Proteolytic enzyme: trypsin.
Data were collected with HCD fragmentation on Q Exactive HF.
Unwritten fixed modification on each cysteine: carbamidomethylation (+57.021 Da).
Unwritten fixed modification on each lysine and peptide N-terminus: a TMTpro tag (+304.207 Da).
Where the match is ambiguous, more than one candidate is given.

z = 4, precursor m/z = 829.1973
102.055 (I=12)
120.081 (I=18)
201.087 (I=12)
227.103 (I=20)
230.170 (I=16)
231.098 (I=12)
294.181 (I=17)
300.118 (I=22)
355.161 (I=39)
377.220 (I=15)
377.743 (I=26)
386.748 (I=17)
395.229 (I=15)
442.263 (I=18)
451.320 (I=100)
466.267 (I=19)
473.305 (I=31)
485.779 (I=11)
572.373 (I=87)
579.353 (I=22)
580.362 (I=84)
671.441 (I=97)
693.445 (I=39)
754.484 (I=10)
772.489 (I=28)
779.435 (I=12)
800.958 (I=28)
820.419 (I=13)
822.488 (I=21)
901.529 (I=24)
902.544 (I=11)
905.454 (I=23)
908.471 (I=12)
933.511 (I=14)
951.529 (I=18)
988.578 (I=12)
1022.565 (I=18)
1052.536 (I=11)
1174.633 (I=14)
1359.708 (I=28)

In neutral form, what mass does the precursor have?
The expression (m/z − 1.00728) × 4 evaluates to 3312.760 Da.

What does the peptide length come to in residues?
Residues: 26.

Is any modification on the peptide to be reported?
No modifications to list.

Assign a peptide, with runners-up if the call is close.
PAVVTESADGQPEQPPVTAIAEELEK
Conf.: high

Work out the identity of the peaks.
451.320 [y1], 671.441 [b4], 572.373 [b3], 580.362 [y2], 693.445 [y3], 355.161 [internal-QPE], 473.305 [b2], 1359.708 [b11], 800.958 [y12++], 772.489 [b5], 901.529 [b6], 579.353 [internal-PPVTAI], 822.488 [y4], 227.103 [internal-PE], 466.267 [internal-PPVTA], 951.529 [y5], 1022.565 [y6], 294.181 [internal-PPV], 395.229 [internal-PPVT], 1174.633 [b9], 231.098 [internal-TE], 201.087 [internal-AE], 102.055 [imm(E)], 754.484 [b5-H2O]